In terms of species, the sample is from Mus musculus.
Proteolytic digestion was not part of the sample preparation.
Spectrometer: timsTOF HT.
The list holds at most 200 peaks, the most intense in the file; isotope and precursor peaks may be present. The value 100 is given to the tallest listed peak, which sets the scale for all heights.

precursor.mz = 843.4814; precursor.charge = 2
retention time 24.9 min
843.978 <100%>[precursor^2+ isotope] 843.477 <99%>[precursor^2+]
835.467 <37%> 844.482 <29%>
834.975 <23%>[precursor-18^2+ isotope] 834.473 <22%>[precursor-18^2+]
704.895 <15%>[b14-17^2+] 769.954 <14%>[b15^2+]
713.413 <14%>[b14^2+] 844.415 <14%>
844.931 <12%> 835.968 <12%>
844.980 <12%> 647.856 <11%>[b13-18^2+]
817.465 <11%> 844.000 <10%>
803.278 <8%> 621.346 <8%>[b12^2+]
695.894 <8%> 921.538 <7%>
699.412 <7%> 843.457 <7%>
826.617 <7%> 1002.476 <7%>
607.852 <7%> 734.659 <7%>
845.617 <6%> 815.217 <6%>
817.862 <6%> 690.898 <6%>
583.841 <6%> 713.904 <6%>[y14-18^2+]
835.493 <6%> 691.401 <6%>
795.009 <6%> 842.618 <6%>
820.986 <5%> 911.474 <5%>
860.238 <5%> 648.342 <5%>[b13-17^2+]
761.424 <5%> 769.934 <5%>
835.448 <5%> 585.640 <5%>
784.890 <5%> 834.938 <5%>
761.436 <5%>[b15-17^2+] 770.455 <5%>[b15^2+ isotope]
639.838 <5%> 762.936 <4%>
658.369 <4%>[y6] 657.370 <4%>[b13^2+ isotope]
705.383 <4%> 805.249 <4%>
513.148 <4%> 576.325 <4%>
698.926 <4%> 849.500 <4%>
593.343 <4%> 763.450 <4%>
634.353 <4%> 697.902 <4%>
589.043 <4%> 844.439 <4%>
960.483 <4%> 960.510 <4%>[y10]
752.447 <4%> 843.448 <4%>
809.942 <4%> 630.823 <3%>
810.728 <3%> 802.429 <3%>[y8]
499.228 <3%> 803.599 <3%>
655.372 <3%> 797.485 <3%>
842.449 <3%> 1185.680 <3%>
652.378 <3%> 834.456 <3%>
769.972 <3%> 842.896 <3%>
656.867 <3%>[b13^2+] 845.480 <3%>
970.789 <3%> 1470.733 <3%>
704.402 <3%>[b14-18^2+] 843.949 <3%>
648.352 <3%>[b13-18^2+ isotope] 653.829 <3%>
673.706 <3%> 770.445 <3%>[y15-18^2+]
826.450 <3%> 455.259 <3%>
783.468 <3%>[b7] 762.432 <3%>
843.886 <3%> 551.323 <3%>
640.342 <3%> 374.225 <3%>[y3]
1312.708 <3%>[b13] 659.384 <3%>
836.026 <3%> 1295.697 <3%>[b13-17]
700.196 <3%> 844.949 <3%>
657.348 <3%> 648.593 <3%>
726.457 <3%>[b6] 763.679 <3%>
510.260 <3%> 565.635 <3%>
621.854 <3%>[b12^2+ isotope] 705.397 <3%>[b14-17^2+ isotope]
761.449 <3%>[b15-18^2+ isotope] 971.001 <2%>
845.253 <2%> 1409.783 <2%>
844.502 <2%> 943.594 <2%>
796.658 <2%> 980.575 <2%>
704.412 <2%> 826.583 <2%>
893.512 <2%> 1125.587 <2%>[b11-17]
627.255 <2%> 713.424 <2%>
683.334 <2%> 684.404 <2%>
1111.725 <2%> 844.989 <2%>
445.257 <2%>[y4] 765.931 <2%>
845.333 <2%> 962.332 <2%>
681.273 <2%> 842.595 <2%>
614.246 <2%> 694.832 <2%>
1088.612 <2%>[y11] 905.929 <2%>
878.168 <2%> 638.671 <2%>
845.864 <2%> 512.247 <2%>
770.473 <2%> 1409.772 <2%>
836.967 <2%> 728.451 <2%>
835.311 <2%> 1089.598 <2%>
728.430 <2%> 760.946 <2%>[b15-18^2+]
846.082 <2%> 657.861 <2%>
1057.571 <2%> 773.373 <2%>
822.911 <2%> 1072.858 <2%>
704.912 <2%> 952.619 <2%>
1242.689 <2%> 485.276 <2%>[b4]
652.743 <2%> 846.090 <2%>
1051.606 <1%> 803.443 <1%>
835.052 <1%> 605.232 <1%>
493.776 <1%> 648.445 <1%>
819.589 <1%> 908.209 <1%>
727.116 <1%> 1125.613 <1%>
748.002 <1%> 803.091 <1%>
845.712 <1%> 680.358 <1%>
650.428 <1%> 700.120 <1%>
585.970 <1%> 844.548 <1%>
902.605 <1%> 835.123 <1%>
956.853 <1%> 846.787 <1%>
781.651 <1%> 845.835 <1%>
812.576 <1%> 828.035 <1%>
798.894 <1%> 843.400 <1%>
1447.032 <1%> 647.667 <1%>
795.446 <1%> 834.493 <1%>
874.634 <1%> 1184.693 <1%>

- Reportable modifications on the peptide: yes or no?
  No, nothing to report.

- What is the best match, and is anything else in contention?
  QIKDLKGTSGNVALLE
Conf.: 99%
Close rivals: nothing close